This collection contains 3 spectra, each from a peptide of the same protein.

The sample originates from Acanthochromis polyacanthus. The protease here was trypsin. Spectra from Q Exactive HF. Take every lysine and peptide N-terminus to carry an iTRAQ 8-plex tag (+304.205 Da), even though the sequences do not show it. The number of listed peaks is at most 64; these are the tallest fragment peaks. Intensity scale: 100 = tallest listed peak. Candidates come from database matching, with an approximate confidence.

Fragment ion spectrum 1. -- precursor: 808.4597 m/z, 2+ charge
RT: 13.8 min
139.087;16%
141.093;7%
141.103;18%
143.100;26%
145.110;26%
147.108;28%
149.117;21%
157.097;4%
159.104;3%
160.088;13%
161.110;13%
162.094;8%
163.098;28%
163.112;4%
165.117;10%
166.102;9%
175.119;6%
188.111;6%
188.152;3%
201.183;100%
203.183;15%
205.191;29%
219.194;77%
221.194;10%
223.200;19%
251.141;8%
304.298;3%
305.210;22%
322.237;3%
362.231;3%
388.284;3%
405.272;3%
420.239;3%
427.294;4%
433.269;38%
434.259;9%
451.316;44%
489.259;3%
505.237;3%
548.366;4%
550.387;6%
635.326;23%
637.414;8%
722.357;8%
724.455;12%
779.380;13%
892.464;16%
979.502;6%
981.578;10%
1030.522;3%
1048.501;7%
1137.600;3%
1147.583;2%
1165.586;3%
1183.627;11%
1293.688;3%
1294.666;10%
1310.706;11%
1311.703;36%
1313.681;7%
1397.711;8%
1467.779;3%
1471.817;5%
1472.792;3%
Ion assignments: {"305.210": "tag ion", "405.272": "a1", "433.269": "b1", "451.316": "y1", "550.387": "y2", "635.326": "b3", "637.414": "y3", "722.357": "b4", "724.455": "y4", "779.380": "b5", "892.464": "b6", "979.502": "b7", "981.578": "y7", "1137.600": "a9", "1147.583": "b9-H2O", "1165.586": "b9"}
Sequences that fit:
  QSDSGISSVK (prob. 99%)

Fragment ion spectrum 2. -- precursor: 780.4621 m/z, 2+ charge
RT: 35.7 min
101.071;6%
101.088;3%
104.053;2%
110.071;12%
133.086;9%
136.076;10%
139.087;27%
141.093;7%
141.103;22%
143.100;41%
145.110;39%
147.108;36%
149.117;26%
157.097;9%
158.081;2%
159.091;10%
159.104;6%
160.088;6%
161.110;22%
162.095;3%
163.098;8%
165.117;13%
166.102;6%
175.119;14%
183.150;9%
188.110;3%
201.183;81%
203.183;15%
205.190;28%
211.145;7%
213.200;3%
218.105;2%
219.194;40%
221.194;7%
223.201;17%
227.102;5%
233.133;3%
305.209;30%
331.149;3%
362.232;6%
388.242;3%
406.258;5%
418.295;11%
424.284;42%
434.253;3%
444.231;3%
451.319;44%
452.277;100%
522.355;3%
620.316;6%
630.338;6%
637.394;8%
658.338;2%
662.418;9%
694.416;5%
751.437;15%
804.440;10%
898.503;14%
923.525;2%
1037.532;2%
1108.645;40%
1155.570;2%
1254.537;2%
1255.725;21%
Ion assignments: {"159.091": "imm W", "305.209": "tag ion", "424.284": "a1", "451.319": "y1", "452.277": "b1", "637.394": "y2", "662.418": "b3", "694.416": "y3", "751.437": "y4", "898.503": "y5", "923.525": "b6", "1108.645": "y7"}
Sequences that fit:
  FPLFGGWK (prob. 99%)

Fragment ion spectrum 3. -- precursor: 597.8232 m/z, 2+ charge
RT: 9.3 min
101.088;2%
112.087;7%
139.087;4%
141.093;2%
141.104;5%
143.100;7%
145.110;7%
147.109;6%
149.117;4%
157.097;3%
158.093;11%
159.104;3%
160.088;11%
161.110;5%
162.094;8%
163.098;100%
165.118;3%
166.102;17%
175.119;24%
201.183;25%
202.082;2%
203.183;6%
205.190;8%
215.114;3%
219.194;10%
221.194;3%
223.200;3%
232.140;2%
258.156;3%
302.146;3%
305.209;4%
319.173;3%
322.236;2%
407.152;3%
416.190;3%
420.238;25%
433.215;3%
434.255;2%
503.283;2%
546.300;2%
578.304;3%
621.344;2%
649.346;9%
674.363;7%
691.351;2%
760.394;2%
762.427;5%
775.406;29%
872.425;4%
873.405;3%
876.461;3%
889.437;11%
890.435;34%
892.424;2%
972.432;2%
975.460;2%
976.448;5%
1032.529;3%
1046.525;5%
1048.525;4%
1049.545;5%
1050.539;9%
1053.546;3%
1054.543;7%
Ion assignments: {"112.087": "imm R-NH3", "158.093": "y1-NH3", "175.119": "y1", "215.114": "y2-NH3", "232.140": "y2", "302.146": "y3-NH3", "319.173": "y3", "416.190": "y4-NH3", "420.238": "b1", "433.215": "y4", "546.300": "y5", "578.304": "b3", "649.346": "b4", "674.363": "y7", "762.427": "b5", "775.406": "y8"}
Sequences that fit:
  DTGALNSGR (prob. 99%)

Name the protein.
Dolichyl-diphosphooligosaccharide--protein glycosyltransferase subunit 1 (A0A3Q1ECQ9).

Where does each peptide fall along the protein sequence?
QSDSGISSVK (262-271), FPLFGGWK (313-320), DTGALNSGR (501-509).

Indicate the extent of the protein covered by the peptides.
27 of 600 amino acid residues (4%).